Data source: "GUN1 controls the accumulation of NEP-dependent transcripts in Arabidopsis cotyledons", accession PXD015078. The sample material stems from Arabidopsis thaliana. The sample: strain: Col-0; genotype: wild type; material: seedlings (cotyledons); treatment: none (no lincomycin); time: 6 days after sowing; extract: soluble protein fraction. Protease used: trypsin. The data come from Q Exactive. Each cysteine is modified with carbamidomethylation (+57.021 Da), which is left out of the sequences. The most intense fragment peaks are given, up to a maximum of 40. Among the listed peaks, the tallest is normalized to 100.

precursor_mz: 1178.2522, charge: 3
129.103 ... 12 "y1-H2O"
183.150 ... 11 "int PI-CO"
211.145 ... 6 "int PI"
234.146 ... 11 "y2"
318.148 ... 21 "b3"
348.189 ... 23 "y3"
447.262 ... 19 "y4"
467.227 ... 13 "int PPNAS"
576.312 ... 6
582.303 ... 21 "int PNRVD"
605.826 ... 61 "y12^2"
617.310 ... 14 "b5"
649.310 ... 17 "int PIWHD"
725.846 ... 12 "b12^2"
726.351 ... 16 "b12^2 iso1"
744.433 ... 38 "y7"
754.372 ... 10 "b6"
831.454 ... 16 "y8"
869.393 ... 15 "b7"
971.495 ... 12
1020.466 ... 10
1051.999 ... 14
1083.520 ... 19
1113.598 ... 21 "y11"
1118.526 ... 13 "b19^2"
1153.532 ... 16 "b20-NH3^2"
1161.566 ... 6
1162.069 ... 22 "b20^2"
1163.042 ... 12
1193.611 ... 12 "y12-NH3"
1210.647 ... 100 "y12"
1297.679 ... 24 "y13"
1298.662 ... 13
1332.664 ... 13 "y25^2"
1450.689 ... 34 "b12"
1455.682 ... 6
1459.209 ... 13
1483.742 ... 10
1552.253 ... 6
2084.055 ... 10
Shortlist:
1. GYPIWHDPNRVDPFLNENASPPNASPSIVNSK | 90%
Modifications: none
Chemical formula: C158H234N44O49
Calculated monoisotopic mass: 3531.7171 Da
Precursor error: +5.0 ppm
Share of listed intensity explained: 81%
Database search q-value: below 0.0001
Stretches of unproven order: G1-P3, I4-W5, P8-D12, P13-A19, P22-A24, P26-I28, S31-K32